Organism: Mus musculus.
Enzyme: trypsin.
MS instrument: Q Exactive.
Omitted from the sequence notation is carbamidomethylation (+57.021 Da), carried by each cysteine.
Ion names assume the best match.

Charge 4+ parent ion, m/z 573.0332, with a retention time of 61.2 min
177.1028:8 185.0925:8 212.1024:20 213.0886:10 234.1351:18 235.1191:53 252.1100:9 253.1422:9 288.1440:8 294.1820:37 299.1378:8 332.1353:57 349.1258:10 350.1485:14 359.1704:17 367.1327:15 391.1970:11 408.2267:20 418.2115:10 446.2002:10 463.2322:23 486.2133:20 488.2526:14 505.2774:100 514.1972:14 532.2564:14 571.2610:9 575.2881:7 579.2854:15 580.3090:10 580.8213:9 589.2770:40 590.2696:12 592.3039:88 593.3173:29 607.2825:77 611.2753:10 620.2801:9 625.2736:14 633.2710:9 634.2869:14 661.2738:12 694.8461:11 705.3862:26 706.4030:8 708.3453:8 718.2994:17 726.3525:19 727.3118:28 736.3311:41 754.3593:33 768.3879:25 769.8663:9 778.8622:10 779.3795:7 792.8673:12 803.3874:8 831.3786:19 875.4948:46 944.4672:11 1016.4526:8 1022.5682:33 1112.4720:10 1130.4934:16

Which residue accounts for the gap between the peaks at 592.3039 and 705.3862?
With a residue mass of 113.0841, leucine or isoleucine (L/I) matches the gap of 113.0823.

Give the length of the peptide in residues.
The peptide is 20 residues long.

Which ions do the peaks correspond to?
294.18 -> y(2) | 408.23 -> y(3) | 505.28 -> y(4) | 253.14 -> y(4)^2 | 592.30 -> y(5) | 705.39 -> y(6) | 875.49 -> y(8) | 1022.57 -> y(9) | 580.31 -> y(10)^2 | 694.85 -> y(12)^2 | 768.39 -> y(13)^2 | 235.12 -> b(2) | 350.15 -> b(3) | 463.23 -> b(4) | 607.28 -> b(6) | 754.36 -> b(7) | 1016.45 -> b(9) | 1130.49 -> b(10) | 634.29 -> b(11)^2 | 736.33 -> b(13)^2 | 792.87 -> b(14)^2 | 391.20 -> y(3)-17 | 488.25 -> y(4)-17 | 575.29 -> y(5)-17 | 288.14 -> y(5)-17^2 | 332.14 -> b(3)-18 | 532.26 -> b(5)-18 | 589.28 -> b(6)-18 | 1112.47 -> b(10)-18 | 625.27 -> b(11)-18^2 | 727.31 -> b(13)-18^2 | 185.09 -> internal SP | 212.10 -> internal PN | 213.09 -> internal PD | 252.11 -> internal NH | 299.14 -> internal SPN | 359.17 -> internal PNF

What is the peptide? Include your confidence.
HPDLSGFFDNHFGLISPNFK, probability 99%

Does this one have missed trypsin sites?
Zero missed sites.